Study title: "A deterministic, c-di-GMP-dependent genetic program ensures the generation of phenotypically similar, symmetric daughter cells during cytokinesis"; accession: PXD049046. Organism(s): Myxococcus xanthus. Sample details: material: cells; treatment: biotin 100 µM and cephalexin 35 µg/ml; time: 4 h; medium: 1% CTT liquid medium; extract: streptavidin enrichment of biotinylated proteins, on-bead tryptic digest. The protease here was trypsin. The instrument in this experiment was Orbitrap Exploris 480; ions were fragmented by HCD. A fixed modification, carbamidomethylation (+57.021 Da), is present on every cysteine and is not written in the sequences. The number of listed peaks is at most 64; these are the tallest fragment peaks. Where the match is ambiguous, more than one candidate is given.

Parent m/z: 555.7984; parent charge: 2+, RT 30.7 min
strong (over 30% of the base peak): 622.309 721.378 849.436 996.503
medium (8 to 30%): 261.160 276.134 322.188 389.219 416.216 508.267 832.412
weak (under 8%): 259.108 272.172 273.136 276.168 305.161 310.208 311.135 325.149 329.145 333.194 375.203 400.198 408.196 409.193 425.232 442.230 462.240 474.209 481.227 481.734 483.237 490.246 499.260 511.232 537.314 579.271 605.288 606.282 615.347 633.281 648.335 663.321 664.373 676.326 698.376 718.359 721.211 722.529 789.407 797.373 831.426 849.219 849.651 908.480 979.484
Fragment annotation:
* 322.188 = y2+ +FR
* 508.267 = y3+ +W
* 622.309 = y4+ +N
* 721.378 = y5+ +V
* 849.436 = y6+ +Q
* 996.503 = y7+ +F
* 261.160 = b2+ +IF
* 389.219 = b3+ +Q
* 305.161 = y2-NH3+
* 605.288 = y4-NH3+
* 832.412 = y6-NH3+
* 979.484 = y7-NH3+
* 490.246 = y7-NH3++
* 276.134 = FQ internal
* 375.203 = FQV internal
* 400.198 = VNW internal
Candidates:
1) IFQVNWFR with an M+1 precursor	90%
2) IHALLDDASR	5%
The fragments do not clearly separate these candidates.
Modified residues: none; Calculated monoisotopic mass: 1108.5818 Da; Intensity explained: 77%; Order taken from the database: F7-R8